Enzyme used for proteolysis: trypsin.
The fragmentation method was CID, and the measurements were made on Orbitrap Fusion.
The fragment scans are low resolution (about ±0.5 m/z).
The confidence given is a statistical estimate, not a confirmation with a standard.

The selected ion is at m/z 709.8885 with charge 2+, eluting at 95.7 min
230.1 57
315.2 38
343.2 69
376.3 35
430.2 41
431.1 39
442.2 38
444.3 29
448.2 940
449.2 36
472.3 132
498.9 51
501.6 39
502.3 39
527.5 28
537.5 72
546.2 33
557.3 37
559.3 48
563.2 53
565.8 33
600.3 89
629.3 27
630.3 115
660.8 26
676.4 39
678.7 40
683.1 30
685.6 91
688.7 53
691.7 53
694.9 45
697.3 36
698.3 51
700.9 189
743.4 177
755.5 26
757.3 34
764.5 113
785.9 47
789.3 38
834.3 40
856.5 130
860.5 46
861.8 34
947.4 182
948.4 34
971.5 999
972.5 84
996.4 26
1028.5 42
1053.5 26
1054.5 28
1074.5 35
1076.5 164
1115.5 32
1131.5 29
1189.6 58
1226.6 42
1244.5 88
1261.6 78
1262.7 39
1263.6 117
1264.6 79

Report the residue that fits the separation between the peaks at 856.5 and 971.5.
Gap of 115.0 observed, consistent with residue mass 115.0 for aspartate (D).

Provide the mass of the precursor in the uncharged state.
Evaluating 2 × (m/z − 1.00728) gives 1417.762 Da.

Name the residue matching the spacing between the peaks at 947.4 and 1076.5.
Measured gap 129.1 versus residue mass 129.0: a match to glutamate (E).

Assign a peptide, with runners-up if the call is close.
(+229.16)-IESALLDGSER
Confidence in the match: 99%
Other candidates: none

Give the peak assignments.
- a1, 315.2
- b1, 343.2
- y4-H2O, 430.2
- a2, 444.3
- y4, 448.2
- y4 iso1, 449.2
- b2, 472.3
- y5-NH3, 546.2
- b3, 559.3
- y5, 563.2
- b4, 630.3
- y6, 676.4
- precursor-H2O^2, 700.9
- b5, 743.4
- b6, 856.5
- y8, 860.5
- y9, 947.4
- y9 iso1, 948.4
- b7, 971.5
- b7 iso1, 972.5
- b8, 1028.5
- y10, 1076.5
- b9, 1115.5
- b10-H2O, 1226.6
- b10, 1244.5

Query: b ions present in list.
b1, b2, b3, b4, b5, b6, b7, b8, b9 and b10.

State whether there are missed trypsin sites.
None present.

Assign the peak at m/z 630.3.
It is b4 at m/z 630.3: the first 4 residues (IESA), charge 1+.